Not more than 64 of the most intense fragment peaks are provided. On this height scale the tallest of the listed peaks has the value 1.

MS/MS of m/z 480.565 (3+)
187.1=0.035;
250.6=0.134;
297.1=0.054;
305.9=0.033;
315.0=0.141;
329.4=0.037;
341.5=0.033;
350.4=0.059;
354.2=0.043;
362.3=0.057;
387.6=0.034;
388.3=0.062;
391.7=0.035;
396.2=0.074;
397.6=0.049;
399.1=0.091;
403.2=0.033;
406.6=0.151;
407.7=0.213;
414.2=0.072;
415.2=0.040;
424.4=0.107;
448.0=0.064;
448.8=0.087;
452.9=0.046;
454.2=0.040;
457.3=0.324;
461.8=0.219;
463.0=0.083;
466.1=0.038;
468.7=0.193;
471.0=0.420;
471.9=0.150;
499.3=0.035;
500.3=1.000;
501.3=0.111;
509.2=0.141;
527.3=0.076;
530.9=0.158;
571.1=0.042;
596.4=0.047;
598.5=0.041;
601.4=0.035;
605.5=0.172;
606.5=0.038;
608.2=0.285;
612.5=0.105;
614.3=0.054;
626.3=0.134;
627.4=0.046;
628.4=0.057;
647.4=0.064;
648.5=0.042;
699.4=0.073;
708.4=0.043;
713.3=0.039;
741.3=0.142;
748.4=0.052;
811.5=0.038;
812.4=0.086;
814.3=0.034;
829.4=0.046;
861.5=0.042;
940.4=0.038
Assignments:
| m/z | ion |
|---|---|
| 403.2 | y3 |
| 500.3 | y4 |
| 250.6 | y4^2 |
| 628.4 | y5 |
| 315.0 | y5^2 |
| 699.4 | y6 |
| 350.4 | y6^2 |
| 814.3 | y7 |
| 407.7 | y7^2 |
| 457.3 | y8^2 |
| 530.9 | y9^2 |
| 612.5 | y10^2 |
| 527.3 | b4 |
| 626.3 | b5 |
| 741.3 | b6 |
| 812.4 | b7 |
| 406.6 | b7^2 |
| 940.4 | b8 |
| 471.0 | b8^2 |
| 509.2 | b4-H2O |
| 461.8 | b8-H2O^2 |
| 501.3 | y4 isotope |
| 627.4 | b5 isotope |
Top hit: ESYFVDAQPQQK, probability 99%
PTMs: none
Formula: C64H94N16O22
Bond coverage: 8 of 11
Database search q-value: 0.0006
Observed mass: 1438.673 Da
Stretches of unproven order: E1-S2, Q10-K12

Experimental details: The digesting enzyme was trypsin. Mass spectrometer LTQ Orbitrap Velos, fragmentation CID. MS2 resolution: low (0.5 m/z tolerance).